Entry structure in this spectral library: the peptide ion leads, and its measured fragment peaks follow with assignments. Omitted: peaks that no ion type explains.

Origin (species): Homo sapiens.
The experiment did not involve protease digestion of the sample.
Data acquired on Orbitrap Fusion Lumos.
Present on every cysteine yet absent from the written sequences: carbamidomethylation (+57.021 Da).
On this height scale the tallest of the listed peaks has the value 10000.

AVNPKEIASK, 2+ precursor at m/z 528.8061
129.1021, 580 = y1-18
143.1178, 742 = a2
147.1126, 204 = y1
171.1127, 600 = b2
226.1547, 171 = internal PK
234.1445, 258 = y2
285.1552, 351 = b3
305.1815, 115 = y3
418.2656, 111 = y4
539.3176, 170 = internal PKEIA
547.3080, 160 = y5
626.3508, 167 = internal PKEIAS
639.3459, 142 = b6
675.4020, 212 = y6
752.4286, 172 = b7
754.4455, 137 = y7-18
772.4554, 2773 = y7
823.4669, 294 = b8
869.4720, 875 = y8-17
886.4985, 3696 = y8
910.4980, 138 = b9
985.5591, 484 = y9
1056.6028, 10000 = precursor
Conf.: near certain, 99%

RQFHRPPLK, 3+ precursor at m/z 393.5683
110.0713, 453 = immonium H
112.0865, 226 = immonium R-17
120.0804, 213 = immonium F
129.1022, 2499 = y1-18
130.0862, 1385 = y1-17
147.1127, 1089 = y1
285.1666, 314 = b2
354.6879, 419 = b5-17(2+)
403.2137, 338 = b6-17(2+)
404.2386, 253 = a3
432.2353, 186 = b3
454.3014, 380 = y4
541.2973, 577 = a4
569.2941, 333 = b4
610.4028, 237 = y5
708.3671, 318 = b5-17
725.3969, 1606 = b5
822.4465, 3716 = b6
1004.5878, 10000 = a8
1032.5840, 2278 = b8
1178.6869, 2688 = precursor
Conf.: near certain, 99%